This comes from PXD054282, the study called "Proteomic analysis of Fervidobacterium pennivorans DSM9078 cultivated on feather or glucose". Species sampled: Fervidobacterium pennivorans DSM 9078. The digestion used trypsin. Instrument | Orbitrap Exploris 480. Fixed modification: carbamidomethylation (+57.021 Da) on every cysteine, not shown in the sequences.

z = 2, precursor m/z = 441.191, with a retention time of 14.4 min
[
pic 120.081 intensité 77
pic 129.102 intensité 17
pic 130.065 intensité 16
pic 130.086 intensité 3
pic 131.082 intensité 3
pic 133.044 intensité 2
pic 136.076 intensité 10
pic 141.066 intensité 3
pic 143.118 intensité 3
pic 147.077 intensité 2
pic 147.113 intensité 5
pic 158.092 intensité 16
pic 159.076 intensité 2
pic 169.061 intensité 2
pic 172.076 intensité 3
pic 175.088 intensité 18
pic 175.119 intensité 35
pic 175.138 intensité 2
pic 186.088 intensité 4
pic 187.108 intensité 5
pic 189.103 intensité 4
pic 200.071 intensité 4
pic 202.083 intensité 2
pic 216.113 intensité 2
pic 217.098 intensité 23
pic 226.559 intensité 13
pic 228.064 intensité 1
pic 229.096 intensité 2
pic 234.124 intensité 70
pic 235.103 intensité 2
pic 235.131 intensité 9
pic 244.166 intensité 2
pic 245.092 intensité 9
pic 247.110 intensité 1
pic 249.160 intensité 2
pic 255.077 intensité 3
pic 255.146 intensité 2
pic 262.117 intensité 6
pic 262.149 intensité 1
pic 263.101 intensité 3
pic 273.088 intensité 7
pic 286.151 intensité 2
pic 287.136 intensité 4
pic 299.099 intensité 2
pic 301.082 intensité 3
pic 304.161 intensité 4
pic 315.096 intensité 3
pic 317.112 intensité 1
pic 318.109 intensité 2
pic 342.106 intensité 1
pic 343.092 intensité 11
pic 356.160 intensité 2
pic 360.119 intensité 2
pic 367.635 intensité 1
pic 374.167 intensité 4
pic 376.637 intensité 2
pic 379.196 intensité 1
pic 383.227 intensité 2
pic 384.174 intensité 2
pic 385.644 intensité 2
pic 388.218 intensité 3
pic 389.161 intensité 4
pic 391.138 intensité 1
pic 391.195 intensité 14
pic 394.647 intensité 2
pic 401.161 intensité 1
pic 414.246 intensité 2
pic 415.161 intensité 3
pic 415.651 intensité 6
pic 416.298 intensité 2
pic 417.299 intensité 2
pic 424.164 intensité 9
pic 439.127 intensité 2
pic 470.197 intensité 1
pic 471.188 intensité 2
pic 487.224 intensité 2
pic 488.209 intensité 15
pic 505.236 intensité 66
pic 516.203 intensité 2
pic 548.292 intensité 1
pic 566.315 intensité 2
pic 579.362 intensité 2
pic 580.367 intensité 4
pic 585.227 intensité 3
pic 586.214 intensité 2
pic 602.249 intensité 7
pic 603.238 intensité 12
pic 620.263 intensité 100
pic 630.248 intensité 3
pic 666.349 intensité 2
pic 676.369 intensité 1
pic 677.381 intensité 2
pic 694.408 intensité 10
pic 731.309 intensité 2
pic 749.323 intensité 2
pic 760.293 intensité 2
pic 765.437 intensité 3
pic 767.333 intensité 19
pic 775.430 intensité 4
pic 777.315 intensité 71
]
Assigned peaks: y1 +R (175.119), y2 +E (304.161), y3 +S (391.195), y4 +N (505.236), y5 +D (620.263), y6 +F (767.333), y6++ (384.174), b2 +NF (262.117), y1-NH3 (158.092), y2-H2O (286.151), y2-NH3 (287.136), y3-NH3 (374.167), y4-H2O (487.224), y4-NH3 (488.209), y5-H2O (602.249), y5-NH3 (603.238), y6-H2O (749.323), b2-NH3 (245.092), b3-NH3 (360.119), a2 (234.124), internal NS (202.083), internal FD (263.101), internal DNS-H2O (299.099), internal DNS (317.112), immonium F (120.081)
Best hit: NFDNSER
ID confidence: 99%
Modifications: none
Calculated mass: 880.3675 Da
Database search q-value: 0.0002
From protein: PpiC domain-containing protein (Ferpe_1477, H9UDF3)
Residues: 346-352
Species: Fervidobacterium pennivorans
Measured neutral mass: 880.367 Da